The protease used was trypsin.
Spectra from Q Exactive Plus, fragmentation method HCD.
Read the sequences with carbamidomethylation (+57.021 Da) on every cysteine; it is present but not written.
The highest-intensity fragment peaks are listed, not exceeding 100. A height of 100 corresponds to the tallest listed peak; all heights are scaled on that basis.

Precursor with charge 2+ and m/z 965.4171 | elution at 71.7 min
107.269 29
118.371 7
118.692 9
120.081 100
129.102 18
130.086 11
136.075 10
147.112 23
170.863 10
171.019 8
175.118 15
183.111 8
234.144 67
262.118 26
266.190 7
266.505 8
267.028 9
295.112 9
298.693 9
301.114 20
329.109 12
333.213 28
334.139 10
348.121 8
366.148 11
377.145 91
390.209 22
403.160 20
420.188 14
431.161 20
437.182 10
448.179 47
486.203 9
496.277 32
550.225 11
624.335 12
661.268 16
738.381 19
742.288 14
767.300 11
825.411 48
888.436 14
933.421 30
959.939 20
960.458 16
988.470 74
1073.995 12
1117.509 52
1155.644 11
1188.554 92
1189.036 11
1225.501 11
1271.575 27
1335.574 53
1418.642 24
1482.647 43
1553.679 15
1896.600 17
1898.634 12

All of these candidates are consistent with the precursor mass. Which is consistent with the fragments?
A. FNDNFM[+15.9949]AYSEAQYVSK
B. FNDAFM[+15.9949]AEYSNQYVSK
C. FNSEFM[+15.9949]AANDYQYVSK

B: FNDAFM[+15.9949]AEYSNQYVSK.

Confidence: 99%
What each peak is: {"147.112": "y1 +K", "234.144": "y2 +S", "333.213": "y3 +V", "496.277": "y4 +Y", "624.335": "y5 +Q", "738.381": "y6 +N", "825.411": "y7 +S", "988.470": "y8 +Y", "1117.509": "y9 +E", "1188.554": "y10 +A", "1335.574": "y11 +M[+15.9949]", "1482.647": "y12 +F", "1553.679": "y13 +A", "262.118": "b2 +FN", "377.145": "b3 +D", "448.179": "b4 +A", "742.288": "b6 +FM[+15.9949]", "129.102": "y1-H2O", "130.086": "y1-NH3", "431.161": "b4-NH3", "420.188": "a4", "933.421": "parent-CH4SO(2+)", "295.112": "int FM[+15.9949]", "301.114": "int NDA", "334.139": "int DAF", "348.121": "int M[+15.9949]AE", "366.148": "int AFM[+15.9949]", "437.182": "int AFM[+15.9949]A", "120.081": "immonium F", "136.075": "immonium Y"}